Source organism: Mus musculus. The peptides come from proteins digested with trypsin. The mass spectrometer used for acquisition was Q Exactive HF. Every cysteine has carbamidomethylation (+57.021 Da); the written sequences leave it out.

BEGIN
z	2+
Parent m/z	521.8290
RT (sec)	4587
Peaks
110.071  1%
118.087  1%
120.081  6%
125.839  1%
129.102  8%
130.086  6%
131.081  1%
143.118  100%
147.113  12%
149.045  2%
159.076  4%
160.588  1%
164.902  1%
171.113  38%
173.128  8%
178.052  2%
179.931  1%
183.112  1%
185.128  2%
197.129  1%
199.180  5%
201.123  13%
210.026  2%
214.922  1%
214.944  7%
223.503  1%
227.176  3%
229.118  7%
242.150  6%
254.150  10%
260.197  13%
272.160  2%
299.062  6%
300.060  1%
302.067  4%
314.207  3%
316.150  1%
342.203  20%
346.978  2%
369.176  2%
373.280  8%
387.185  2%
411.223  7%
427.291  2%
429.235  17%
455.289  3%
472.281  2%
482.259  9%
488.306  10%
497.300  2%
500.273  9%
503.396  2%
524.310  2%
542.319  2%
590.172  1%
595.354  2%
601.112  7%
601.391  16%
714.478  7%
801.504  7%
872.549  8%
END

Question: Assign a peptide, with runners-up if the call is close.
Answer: GLASLLDILK [99%]

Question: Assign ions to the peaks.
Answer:
- y1-H2O, 129.10
- y1-NH3, 130.09
- internal-AS-CO, 131.08
- a2, 143.12
- y1, 147.11
- internal-AS, 159.08
- b2, 171.11
- internal-SL-CO, 173.13
- internal-SL-H2O, 183.11
- internal-LA, 185.13
- internal-LL-CO, 199.18
- internal-SL, 201.12
- internal-LL, 227.18
- internal-LD, 229.12
- b3, 242.15
- internal-LAS-H2O, 254.15
- y2, 260.20
- internal-LAS, 272.16
- internal-SLL, 314.21
- internal-LLD, 342.20
- y3, 373.28
- internal-SLLD, 429.24
- internal-LLDI, 455.29
- y4, 488.31
- y5, 601.39
- y6, 714.48
- y7, 801.50
- y8, 872.55

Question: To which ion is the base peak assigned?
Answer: The peak at m/z 143.118 is assigned to a2, which represents the first 2 residues (GL), charge 1+, minus CO.

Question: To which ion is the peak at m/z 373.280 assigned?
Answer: m/z 373.280, ion y3, the last 3 residues (ILK), charge 1+.